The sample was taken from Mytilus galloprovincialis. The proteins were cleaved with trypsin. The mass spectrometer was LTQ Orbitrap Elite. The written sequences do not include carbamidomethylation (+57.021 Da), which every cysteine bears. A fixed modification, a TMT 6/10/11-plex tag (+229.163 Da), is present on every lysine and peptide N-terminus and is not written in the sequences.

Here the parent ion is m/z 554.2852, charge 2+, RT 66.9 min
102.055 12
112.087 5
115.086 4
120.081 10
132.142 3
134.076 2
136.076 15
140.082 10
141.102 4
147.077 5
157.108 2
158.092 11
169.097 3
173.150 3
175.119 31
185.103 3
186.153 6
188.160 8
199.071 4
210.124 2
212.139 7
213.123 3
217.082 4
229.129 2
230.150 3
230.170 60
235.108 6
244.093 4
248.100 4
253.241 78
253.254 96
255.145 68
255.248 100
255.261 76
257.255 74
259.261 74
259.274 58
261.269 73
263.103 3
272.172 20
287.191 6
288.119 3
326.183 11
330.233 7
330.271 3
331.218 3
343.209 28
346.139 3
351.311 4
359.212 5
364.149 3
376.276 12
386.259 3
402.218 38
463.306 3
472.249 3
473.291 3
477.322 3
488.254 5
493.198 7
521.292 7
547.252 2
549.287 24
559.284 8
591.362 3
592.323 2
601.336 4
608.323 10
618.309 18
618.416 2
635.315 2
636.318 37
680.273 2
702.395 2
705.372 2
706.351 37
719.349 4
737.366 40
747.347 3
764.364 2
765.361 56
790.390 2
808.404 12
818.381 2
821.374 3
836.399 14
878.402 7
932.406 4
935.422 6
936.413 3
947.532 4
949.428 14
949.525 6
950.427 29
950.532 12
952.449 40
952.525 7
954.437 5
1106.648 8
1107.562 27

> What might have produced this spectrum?
GDFSEAPR, 0.99

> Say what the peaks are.
255.145 -> y2-NH3, 230.170 -> cleaved tag, 765.361 -> b5, 737.366 -> a5, 402.218 -> b2, 636.318 -> b4, 706.351 -> y6, 175.119 -> y1, 343.209 -> y3, 1107.562 -> prec, 549.287 -> b3, 272.172 -> y2, 618.309 -> b4-H2O, 836.399 -> b6, 102.055 -> imm E, 808.404 -> a6, 326.183 -> y3-NH3, 158.092 -> y1-NH3, 608.323 -> a4, 120.081 -> imm F, 559.284 -> y5, 521.292 -> a3, 287.191 -> b1, 112.087 -> imm R-NH3, 288.119 -> internal SEA, 346.139 -> internal FSE-H2O, 472.249 -> y4, 364.149 -> internal FSE, 821.374 -> y7, 747.347 -> b5-H2O, 818.381 -> b6-H2O, 157.108 -> y1-H2O